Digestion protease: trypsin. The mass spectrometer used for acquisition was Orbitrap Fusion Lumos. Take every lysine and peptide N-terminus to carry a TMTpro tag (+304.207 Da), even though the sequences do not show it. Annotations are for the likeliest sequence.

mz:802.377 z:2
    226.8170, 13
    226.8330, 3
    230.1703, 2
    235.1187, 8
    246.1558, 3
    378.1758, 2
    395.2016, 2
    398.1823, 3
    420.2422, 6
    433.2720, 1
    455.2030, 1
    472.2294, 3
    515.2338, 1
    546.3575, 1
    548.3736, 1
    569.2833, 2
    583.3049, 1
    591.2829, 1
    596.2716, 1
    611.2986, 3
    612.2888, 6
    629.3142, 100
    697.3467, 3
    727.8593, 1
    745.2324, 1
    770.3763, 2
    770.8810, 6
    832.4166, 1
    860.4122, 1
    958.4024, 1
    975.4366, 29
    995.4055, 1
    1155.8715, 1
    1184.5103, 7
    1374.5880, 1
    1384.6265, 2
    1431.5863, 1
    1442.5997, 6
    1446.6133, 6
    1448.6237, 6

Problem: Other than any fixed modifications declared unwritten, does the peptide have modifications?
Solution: Modifications to report: none.

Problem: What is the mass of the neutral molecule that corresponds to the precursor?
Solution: From (m/z − 1.00728) × 2 we get 1602.739 Da.

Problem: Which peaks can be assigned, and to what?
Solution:
395.2016	y3 +YGR
629.3142	y5 +PH
1184.5103	y9
420.2422	b1 +D
583.3049	b2 +Y
697.3467	b3 +N
860.4122	b4 +Y
975.4366	b5 +D
378.1758	y3-NH3
515.2338	y4-NH3
612.2888	y5-NH3
958.4024	b5-NH3
596.2716	b7-H2O²⁺
832.4166	a4
235.1187	internal-PH
398.1823	internal-PHY
455.2030	internal-PHYG

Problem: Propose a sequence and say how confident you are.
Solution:
- DYNYDPHYGR: 0.99

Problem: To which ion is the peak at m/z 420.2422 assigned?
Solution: The m/z 420.2422 peak is b1, meaning the first residue (D), charge 1+.

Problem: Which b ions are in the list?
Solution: b1, b2, b3, b4 and b5.

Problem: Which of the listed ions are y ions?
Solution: y3, y5 and y9.

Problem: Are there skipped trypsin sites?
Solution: No.